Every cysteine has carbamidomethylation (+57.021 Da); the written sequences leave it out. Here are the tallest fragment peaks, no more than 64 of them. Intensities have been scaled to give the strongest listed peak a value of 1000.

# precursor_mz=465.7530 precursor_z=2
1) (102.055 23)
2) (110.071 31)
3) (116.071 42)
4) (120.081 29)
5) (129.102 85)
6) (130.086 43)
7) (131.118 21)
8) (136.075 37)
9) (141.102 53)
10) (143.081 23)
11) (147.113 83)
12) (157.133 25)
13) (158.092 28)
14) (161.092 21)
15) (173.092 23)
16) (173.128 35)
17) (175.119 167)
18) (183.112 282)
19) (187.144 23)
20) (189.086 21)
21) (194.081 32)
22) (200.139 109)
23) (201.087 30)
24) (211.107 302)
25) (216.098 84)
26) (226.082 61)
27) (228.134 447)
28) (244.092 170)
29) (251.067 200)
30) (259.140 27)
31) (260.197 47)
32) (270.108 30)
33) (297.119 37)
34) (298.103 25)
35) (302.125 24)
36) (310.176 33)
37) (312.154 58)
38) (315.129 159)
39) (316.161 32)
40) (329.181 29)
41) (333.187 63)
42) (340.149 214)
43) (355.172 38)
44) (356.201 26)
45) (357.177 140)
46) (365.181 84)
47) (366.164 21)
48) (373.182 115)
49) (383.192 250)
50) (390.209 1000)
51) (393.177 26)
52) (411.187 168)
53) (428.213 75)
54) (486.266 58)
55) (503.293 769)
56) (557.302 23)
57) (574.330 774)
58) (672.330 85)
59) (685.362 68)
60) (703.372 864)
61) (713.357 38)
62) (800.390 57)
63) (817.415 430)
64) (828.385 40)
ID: LNEAERAK
Probability: 99%
PTMs: none
Molecular formula: C38H67N13O14
Calculated monoisotopic mass: 929.4930 Da
Precursor error: -1.7 ppm
Intensity explained: 63%
Backbone bonds with an ion: 6 of 7
Measured neutral mass: 929.491 Da
Order taken from the database: E5-R6
What each peak is:
1) (102.055 23) [E immonium]
2) (110.071 31) [unassigned]
3) (116.071 42) [unassigned]
4) (120.081 29) [unassigned]
5) (129.102 85) [y1-H2O]
6) (130.086 43) [y1-NH3]
7) (131.118 21) [unassigned]
8) (136.075 37) [unassigned]
9) (141.102 53) [unassigned]
10) (143.081 23) [unassigned]
11) (147.113 83) [y1]
12) (157.133 25) [unassigned]
13) (158.092 28) [unassigned]
14) (161.092 21) [unassigned]
15) (173.092 23) [internal EA-CO]
16) (173.128 35) [unassigned]
17) (175.119 167) [unassigned]
18) (183.112 282) [unassigned]
19) (187.144 23) [unassigned]
20) (189.086 21) [unassigned]
21) (194.081 32) [unassigned]
22) (200.139 109) [a2]
23) (201.087 30) [internal EA]
24) (211.107 302) [b2-NH3]
25) (216.098 84) [internal NE-CO]
26) (226.082 61) [internal NE-H2O]
27) (228.134 447) [b2]
28) (244.092 170) [internal NE]
29) (251.067 200) [unassigned]
30) (259.140 27) [unassigned]
31) (260.197 47) [unassigned]
32) (270.108 30) [unassigned]
33) (297.119 37) [internal NEA-H2O]
34) (298.103 25) [unassigned]
35) (302.125 24) [unassigned]
36) (310.176 33) [unassigned]
37) (312.154 58) [unassigned]
38) (315.129 159) [internal NEA]
39) (316.161 32) [unassigned]
40) (329.181 29) [a3]
41) (333.187 63) [unassigned]
42) (340.149 214) [b3-NH3]
43) (355.172 38) [unassigned]
44) (356.201 26) [unassigned]
45) (357.177 140) [b3]
46) (365.181 84) [unassigned]
47) (366.164 21) [unassigned]
48) (373.182 115) [unassigned]
49) (383.192 250) [unassigned]
50) (390.209 1000) [unassigned]
51) (393.177 26) [unassigned]
52) (411.187 168) [b4-NH3]
53) (428.213 75) [b4]
54) (486.266 58) [y4-NH3]
55) (503.293 769) [y4]
56) (557.302 23) [y5-NH3]
57) (574.330 774) [y5]
58) (672.330 85) [unassigned]
59) (685.362 68) [y6-H2O]
60) (703.372 864) [y6]
61) (713.357 38) [b6]
62) (800.390 57) [y7-NH3]
63) (817.415 430) [y7]
64) (828.385 40) [unassigned]

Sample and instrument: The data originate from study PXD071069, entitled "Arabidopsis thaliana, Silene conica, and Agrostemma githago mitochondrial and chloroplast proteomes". Conditions of this sample: organism: Arabidopsis thaliana; strain: Col-0; material: purified chloroplasts from rosette leaves; time: about 9 weeks after sowing; medium: potting mix, short day (10 h light); extract: PreOmics iST lysis, S-trap tryptic digest. For digestion, trypsin was used. Acquired on Q Exactive HF with HCD.